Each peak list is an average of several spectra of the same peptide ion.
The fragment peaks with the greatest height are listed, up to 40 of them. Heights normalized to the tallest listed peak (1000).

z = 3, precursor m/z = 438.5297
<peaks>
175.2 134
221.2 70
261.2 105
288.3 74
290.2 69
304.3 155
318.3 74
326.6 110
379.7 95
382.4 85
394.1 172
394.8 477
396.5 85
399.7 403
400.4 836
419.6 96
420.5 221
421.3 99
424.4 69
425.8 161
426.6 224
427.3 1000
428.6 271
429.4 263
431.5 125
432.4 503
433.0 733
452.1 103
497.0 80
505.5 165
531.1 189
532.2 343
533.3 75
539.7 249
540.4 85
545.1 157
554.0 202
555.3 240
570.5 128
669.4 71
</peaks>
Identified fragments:
ion	m/z
y1	175.2
y2	304.3
y3^2	221.2
y4	555.3
y5	669.4
y8^2	505.5
b4	532.2
b9^2	570.5
y3-NH3	424.4
prec-H2O^3	433.0
b4 iso1	533.3
Shortlist:
* HS(+79.97)LNLNNHER	0.99
Modifications: phosphorylation on S2
Elemental formula: C50H81N20O20P
Calculated monoisotopic mass: 1312.5674 Da
Cleavages seen: 7 of 9
Order not fixed by the main ion series: H1-S2, L3-N4

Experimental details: Sample source (organism): Plasmodium falciparum. Acquired with CID fragmentation. Expect fragment mass errors of up to 0.5 m/z.